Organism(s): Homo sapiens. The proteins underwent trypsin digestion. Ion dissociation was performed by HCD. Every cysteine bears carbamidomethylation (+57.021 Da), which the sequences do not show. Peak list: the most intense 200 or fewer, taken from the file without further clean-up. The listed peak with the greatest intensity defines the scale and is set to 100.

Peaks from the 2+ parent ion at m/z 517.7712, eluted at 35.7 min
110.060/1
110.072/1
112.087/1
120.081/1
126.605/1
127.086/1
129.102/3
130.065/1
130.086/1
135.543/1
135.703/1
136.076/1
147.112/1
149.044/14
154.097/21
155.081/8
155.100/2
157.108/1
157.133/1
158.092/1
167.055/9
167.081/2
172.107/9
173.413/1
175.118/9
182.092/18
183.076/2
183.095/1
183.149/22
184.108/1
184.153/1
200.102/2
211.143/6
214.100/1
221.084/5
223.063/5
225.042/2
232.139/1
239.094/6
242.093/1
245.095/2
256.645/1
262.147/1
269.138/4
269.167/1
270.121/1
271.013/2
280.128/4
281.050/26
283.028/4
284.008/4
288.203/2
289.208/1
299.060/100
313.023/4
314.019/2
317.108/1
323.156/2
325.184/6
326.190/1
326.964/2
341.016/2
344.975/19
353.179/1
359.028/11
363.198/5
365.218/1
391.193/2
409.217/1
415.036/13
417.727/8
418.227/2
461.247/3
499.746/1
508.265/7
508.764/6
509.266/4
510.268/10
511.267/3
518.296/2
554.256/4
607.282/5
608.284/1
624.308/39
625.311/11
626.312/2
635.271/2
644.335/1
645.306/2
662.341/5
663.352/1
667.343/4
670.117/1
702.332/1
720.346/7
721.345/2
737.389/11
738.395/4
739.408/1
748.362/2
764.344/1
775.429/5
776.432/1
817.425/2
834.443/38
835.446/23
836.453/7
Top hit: QAPINFTSR picked at isotope +1
How sure: 90%
Cleavages seen: 7 of 8 | Protein: DDB1- and CUL4-associated factor 1 (DCAF1, Q9Y4B6) | Precursor neutral mass: 1033.528 Da (M+1 peak) | Order not fixed by the main ion series: Q1-A2
Matched peaks: y1 +R = 175.118 | y2 +S = 262.147 | y3 +T = 363.198 | y4 +F = 510.268 | y5 +N = 624.308 | y6 +I = 737.389 | y7 +P = 834.443 | y7 2+ = 417.727 | b2 +QA = 200.102 | y1-H2O = 157.108 | y1-NH3 = 158.092 | y5-NH3 = 607.282 | b2-H2O = 182.092 | b2-NH3 = 183.076 | b3-NH3 = 280.128 | a2 = 172.107 | p-H2O 2+ = 508.265 | internal-PIN = 325.184 | R-NH3 immonium = 112.087 | F immonium = 120.081 | b2-H2O iso1 = 183.095 | internal-PIN iso1 = 326.190 | y7 2+ iso1 = 418.227 | p-H2O 2+ iso1 = 508.764 | p-H2O 2+ iso2 = 509.266 | y4 iso1 = 511.267 | y5-NH3 iso1 = 608.284 | y5 iso1 = 625.311 | y5 iso2 = 626.312 | y6 iso1 = 738.395 | y7 iso1 = 835.446 | y7 iso2 = 836.453